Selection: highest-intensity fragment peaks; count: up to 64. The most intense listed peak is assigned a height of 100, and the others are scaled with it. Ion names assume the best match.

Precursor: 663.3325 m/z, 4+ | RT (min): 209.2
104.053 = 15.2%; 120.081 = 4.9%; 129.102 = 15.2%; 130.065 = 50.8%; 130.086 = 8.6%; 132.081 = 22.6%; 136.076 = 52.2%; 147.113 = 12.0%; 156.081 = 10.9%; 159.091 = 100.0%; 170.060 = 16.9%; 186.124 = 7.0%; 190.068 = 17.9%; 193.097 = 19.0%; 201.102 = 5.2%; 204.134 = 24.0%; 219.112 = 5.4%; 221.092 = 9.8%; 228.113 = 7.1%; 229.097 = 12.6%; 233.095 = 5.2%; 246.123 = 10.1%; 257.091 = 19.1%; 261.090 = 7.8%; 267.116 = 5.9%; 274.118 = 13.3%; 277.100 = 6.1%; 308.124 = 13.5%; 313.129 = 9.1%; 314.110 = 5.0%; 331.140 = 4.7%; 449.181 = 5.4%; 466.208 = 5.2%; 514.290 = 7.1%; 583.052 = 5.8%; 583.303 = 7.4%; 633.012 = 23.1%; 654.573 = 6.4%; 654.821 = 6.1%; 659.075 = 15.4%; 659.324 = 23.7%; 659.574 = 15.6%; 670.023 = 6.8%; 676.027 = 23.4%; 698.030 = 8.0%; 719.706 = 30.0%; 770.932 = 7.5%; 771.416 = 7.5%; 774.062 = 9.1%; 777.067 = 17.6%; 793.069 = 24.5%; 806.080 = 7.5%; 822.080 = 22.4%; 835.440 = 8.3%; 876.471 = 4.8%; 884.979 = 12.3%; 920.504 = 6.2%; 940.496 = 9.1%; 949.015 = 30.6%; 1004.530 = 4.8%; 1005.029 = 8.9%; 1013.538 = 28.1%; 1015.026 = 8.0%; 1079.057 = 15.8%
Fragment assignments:
mz,ion
147.11,y1 +K
204.13,y2 +G
770.93,y15++
514.29,y15+++
884.98,y17++ +VE
920.50,y18++ +A
949.02,y19++ +G
633.01,y19+++
1013.54,y20++ +E
676.03,y20+++
1079.06,y21++ +M
719.71,y21+++
774.06,y22+++ +Y
793.07,y23+++ +G
822.08,y24+++ +S
274.12,b2 +WS
331.14,b3 +G
129.10,y1-H2O
130.09,y1-NH3
186.12,y2-H2O
876.47,y17-NH3++
940.50,y19-NH3++
1004.53,y20-H2O++
1005.03,y20-NH3++
313.13,b3-H2O
246.12,a2
659.08,prec-NH3++++
193.10,GY-CO internal
221.09,GY internal
233.10,ME-CO internal
261.09,ME internal
308.12,SGY internal
104.05,Imm-M
136.08,Imm-Y
159.09,Imm-W
659.32,prec-NH3++++ M+1
659.57,prec-NH3++++ M+2
Peptide matches: {"WSGYMEGAVEAGERAAREVLNGLGK": "99%"}
Modified residues: none
Bond coverage: 11 of 24
From protein: Amine oxidase [flavin-containing] A (MAOA, P21397)
Position in protein: 441-465
Taxon: Homo sapiens
Precursor neutral mass: 2649.301 Da

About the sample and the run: The biological source of the sample is Homo sapiens. Protein cleavage by trypsin. The technique used to fragment the peptides was HCD.